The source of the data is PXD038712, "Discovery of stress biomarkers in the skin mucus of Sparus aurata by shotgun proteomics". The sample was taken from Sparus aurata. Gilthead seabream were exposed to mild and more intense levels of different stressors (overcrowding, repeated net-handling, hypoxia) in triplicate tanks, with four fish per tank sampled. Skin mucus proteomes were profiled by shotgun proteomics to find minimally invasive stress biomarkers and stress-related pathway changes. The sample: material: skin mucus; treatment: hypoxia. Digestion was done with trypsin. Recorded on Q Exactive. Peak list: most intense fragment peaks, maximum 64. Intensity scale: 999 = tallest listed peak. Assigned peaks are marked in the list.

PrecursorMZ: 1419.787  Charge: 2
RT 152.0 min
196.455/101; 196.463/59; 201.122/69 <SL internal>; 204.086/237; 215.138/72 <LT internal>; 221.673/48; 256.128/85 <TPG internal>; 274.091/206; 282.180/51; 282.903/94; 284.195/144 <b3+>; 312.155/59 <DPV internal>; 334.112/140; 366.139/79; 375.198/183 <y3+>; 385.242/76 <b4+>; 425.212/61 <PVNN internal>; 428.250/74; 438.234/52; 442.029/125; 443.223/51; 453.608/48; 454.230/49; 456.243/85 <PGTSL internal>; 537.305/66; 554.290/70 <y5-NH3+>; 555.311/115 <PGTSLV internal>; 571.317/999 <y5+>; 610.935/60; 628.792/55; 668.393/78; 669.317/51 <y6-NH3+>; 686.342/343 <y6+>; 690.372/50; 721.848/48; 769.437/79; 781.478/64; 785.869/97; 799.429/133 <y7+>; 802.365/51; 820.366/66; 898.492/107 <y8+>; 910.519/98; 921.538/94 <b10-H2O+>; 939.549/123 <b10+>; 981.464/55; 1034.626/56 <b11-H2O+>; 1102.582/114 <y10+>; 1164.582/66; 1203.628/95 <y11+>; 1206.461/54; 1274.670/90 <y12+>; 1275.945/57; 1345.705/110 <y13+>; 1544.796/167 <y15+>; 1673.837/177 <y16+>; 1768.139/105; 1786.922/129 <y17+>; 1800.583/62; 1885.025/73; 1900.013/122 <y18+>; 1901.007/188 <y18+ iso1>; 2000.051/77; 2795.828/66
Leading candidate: GLLTPGTSLVLLEAQAATGFVIDPVNNK (0.99)
PTMs: none
Intensity explained: 59%
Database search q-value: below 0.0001
Protein match: Epiplakin 1 (EPPK1, A0A671YTV5)
Organism: Sparus aurata
Precursor neutral mass: 2837.559 Da
Order taken from the database: G1-L3, P5-V10, A14-Q15, G19-F20, P24-V25, N26-K28